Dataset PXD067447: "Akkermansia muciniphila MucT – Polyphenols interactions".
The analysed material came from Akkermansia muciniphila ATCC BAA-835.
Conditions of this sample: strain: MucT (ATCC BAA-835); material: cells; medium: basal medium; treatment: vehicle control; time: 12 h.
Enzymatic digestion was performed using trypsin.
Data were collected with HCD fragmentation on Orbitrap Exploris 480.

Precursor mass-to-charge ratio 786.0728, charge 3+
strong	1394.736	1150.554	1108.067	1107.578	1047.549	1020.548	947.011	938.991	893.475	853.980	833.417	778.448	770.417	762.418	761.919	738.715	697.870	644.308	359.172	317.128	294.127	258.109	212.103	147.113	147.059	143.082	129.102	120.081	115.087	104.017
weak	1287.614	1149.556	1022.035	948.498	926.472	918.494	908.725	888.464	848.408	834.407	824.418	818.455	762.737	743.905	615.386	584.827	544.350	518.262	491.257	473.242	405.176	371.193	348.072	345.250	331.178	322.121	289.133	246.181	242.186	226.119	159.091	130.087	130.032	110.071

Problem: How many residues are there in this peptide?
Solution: The peptide is 21 residues long.

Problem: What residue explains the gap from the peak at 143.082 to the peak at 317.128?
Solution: Spacing 174.046 -> cysteine (C) with propionamide, residue mass 174.046.

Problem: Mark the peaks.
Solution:
y_1+ +K	147.113
y_2+ +V	246.181
y_3+ +V	345.250
y_5+ +AQ	544.350
y_6+ +A	615.386
y_7+ +Y	778.448
y_8+ +D	893.475
y_10++ +FK	584.827
y_12+ +PE	1394.736
y_12++	697.870
y_13++ +K	761.919
y_14++ +L	818.455
y_15++ +A	853.980
y_16++ +E	918.494
y_17++ +G	947.011
y_18++ +F	1020.548
y_19++ +C(pam)	1107.578
y_19+++	738.715
b_2+ +AA	143.082
b_3+ +C(pam)	317.128
y_1-H2O+	129.102
y_1-NH3+	130.087
a_2+	115.087
a_3+	289.133
LK internal	242.186
GEA internal	258.109
C(pam)F-CO internal	294.127
C(pam)F internal	322.121
GEAL internal	371.193
FGEA internal	405.176
immonium F	120.081
y_13++ M+1	762.418

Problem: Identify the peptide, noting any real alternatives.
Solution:
  AAC(pam)FGEALKPEFKDYAAQVVK, high, 90%